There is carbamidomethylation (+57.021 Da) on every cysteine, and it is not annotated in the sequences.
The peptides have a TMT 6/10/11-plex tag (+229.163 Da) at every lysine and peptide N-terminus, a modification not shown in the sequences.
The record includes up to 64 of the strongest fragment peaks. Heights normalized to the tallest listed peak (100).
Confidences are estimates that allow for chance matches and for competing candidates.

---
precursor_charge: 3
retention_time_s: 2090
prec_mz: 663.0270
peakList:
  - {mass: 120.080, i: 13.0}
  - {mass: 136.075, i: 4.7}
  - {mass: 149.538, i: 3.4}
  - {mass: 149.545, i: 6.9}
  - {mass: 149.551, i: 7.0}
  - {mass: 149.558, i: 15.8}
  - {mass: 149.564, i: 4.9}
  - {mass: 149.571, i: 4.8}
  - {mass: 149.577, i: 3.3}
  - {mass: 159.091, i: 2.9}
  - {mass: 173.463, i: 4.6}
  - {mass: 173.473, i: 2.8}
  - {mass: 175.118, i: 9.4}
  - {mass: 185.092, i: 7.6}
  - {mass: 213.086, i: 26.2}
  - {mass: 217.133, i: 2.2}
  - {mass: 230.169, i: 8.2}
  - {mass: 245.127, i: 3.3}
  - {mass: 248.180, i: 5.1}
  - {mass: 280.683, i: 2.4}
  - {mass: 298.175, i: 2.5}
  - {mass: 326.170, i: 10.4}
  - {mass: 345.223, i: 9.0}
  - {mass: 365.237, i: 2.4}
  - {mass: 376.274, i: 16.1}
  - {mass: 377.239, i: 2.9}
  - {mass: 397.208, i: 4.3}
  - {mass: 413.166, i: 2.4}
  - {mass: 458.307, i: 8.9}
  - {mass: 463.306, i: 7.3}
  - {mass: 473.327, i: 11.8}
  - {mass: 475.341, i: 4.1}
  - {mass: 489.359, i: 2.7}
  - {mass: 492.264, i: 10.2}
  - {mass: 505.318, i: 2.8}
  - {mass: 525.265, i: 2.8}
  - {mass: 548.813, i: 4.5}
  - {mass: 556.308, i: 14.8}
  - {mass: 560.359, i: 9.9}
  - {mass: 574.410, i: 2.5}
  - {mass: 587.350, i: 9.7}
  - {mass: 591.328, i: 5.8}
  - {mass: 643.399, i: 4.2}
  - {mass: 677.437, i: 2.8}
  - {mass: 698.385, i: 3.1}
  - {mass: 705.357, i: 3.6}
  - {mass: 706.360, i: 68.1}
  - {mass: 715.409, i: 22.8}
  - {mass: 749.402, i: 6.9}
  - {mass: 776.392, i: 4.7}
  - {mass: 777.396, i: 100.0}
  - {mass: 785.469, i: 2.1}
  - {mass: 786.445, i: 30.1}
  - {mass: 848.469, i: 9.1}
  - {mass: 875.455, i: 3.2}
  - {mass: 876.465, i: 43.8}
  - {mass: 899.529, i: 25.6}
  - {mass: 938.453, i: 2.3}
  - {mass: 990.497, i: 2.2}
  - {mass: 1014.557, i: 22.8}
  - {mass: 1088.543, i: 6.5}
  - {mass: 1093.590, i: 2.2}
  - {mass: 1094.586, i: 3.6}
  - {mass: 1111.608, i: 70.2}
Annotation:
120.080	immonium F
175.118	y1
185.092	PD-CO internal
213.086	PD internal
230.169	cleaved tag
326.170	PDL internal
345.223	y3
377.239	b1
397.208	PDLA internal
458.307	y4
492.264	b2
525.265	PDLAQ internal
556.308	y10^2+
587.350	y5
591.328	b3
698.385	y6-NH3
706.360	b4
715.409	y6
749.402	a5
777.396	b5
786.445	y7
848.469	a6
876.465	b6
899.529	y8
1014.557	y9
1088.543	b8
1093.590	y10-H2O
1094.586	y10-NH3
1111.608	y10
Proposed sequence: FDVDAVPDLAQELGIR, high
PTMs: only the fixed ones
Formula: C86[13C]4H144N21[15N]O28
Monoisotopic mass: 1986.0625 Da
Precursor mass error: -1.7 ppm
Bonds covered: 14 of 15
Protein: Thioredoxin (CTHT_0037020, G0S7P1)
Residues: 59-74
Protein's organism: Chaetomium thermophilum
Order taken from the database: G14-I15

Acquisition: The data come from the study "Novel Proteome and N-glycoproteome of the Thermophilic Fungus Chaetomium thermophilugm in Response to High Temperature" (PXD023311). Organism of origin: Thermochaetoides thermophila. Recorded for this sample: strain: CGMCC 3.17990; material: mycelium; medium: CCM medium; time: 3 days growth; temperature: 30, 50 and 55 °C mixed in one TMT set; fraction: 18. Proteins were digested with trypsin. Instrument: Q Exactive Plus, HCD.